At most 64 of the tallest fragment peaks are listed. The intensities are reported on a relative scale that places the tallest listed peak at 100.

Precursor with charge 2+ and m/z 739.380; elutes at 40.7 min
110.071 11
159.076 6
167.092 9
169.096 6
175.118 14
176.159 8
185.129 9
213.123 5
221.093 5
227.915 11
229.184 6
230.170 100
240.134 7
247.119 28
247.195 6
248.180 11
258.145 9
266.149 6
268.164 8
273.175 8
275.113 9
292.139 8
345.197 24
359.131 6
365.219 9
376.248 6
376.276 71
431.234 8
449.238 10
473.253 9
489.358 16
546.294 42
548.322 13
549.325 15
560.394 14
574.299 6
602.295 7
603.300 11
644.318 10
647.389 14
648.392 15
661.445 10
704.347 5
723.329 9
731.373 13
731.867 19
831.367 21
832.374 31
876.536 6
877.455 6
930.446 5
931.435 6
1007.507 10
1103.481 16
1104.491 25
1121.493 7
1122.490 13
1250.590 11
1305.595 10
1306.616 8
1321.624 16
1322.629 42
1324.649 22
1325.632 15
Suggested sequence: [+229.1629]-DQENDVGDK[+229.1629]
Reliability: confident, 99%
Other candidates: none found
Mods: a TMT 6/10/11-plex tag on the N-terminus and a TMT 6/10/11-plex tag on K9
Molecular formula: C55[13C]8H102N14[15N]2O24
Calculated mass: 1476.7462 Da
Intensity explained: 29%
Source protein: G patch domain-containing protein 1 (GPATCH1, Q9BRR8)
Protein positions: 586-594
Protein's organism: Homo sapiens
Residues whose order the peaks leave open: N4-D5, G7-D8
Fragment matches:
  230.17 tag ion
  345.20 b1
  376.28 y1
  473.25 b2
  548.32 y3
  574.30 a3
  602.30 b3
  647.39 y4
  831.37 b5
  930.45 b6

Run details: The sample material stems from Homo sapiens. Protein cleavage by trypsin. Fragmentation: HCD.